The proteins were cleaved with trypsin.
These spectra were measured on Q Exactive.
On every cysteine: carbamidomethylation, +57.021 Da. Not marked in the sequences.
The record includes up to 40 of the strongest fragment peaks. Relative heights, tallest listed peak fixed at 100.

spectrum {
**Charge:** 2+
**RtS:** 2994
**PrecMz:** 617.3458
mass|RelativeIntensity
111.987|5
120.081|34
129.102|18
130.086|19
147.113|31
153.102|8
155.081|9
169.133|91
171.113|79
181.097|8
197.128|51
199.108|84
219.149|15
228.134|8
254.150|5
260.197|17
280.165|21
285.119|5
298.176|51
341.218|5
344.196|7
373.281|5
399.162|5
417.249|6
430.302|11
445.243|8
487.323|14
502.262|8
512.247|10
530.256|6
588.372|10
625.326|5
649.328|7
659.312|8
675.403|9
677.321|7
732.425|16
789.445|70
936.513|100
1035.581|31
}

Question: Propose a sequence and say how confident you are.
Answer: TPVFGGSTGGLLK, probability 99%

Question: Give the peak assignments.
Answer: 120.081 [immonium F], 129.102 [y1-H2O], 130.086 [y1-NH3], 147.113 [y1], 169.133 [internal-PV-CO], 171.113 [a2], 181.097 [b2-H2O], 197.128 [internal-PV], 199.108 [b2], 228.134 [internal-GGL], 260.197 [y2], 280.165 [b3-H2O], 298.176 [b3], 341.218 [internal-GGLL], 344.196 [internal-PVF], 373.281 [y3], 417.249 [a4], 430.302 [y4], 445.243 [b4], 487.323 [y5], 502.262 [b5], 588.372 [y6], 675.403 [y7], 732.425 [y8], 789.445 [y9], 936.513 [y10], 1035.581 [y11]

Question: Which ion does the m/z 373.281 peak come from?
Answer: You are looking at y3 at m/z 373.281, which corresponds to the last 3 residues (LLK), charge 1+.

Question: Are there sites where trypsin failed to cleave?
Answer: None.

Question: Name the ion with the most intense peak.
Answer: m/z 936.513 is assigned as y10, that is, the last 10 residues (FGGSTGGLLK), charge 1+.